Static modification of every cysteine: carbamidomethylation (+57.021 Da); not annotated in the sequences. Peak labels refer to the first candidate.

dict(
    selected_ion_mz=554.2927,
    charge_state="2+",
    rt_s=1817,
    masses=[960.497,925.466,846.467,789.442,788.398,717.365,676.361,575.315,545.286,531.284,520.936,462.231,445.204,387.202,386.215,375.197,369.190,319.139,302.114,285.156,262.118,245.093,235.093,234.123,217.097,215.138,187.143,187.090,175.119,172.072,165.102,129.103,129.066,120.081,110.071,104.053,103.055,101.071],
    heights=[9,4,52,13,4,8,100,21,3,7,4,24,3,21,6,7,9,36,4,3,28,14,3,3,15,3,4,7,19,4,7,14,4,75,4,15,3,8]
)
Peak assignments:
175.119: y1 +R
375.197: y3 +AE
462.231: y4 +S
575.315: y5 +L
676.361: y6 +T
789.442: y7 +I
846.467: y8 +G
262.118: b2 +FN
319.139: b3 +G
445.204: y4-NH3
245.093: b2-NH3
302.114: b3-NH3
234.123: a2
545.286: parent-H2O^2
172.072: int NG
187.143: int IT-CO
215.138: int IT
285.156: int NGI
120.081: F immonium
Possible sequences: {"FNGITLSAER": 0.99}
Molecular formula: C48H78N14O16; Monoisotopic mass: 1106.5720 Da; Precursor error: -1.1 ppm; Share of listed intensity explained: 73%; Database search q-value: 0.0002; Precursor neutral mass: 1106.571 Da; Stretches of unproven order: F1-N2, A8-E9

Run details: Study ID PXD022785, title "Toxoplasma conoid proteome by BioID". Sample origin: Toxoplasma gondii RH. The study sought to identify conoid-associated proteins in Toxoplasma gondii tachyzoites by proximity biotinylation (BioID). Three apical bait proteins (SAS6L, RNG2, MORN3) were fused to the biotin ligase BirA*, and streptavidin-enriched proteins were compared with those from the untagged parental line by label-free spectral counting. Proteins were subjected to digestion with trypsin. The instrument in this experiment was Q Exactive.